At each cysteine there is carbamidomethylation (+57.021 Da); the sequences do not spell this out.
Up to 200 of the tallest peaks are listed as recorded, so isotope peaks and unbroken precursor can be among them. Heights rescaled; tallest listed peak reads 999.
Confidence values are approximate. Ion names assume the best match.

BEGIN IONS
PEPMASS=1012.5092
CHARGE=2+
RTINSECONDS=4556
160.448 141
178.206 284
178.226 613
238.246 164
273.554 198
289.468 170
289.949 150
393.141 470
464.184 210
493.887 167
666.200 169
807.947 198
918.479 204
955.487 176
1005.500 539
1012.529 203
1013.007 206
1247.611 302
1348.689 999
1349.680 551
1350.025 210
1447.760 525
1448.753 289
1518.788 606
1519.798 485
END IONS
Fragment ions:
918.479: y7
1005.500: y8
1348.689: y10
1447.760: y11
1518.788: y12
393.141: b3
1448.753: y11 isotope
1519.798: y12 isotope
Best match: YNDIAVTK(+114.04)SSWEELVR [very likely]
Mods: a diglycine remnant of ubiquitin on K8 | Molecular formula: C89H138N24O30 | Theoretical neutral mass: 2023.0011 Da | Precursor error: +1.4 ppm | Explained intensity: 50% | Backbone bonds with an ion: 6 of 15 | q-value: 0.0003 | Protein: Ubiquitin carboxyl-terminal hydrolase 25 (USP25, Q9UHP3) | Position in protein: 623-638 | Protein's organism: Homo sapiens | Residues the ladder does not order: Y1-D3, T7-K8, S10-R16

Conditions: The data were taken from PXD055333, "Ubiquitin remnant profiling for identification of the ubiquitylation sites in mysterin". This sample is of Homo sapiens origin. Conditions of this sample: strain: HEK293T; material: cells; extract: K-ε-GG ubiquitin remnant peptide enrichment. Digestion of the proteins employed trypsin. Which instrument and fragmentation? Orbitrap Fusion Lumos and HCD.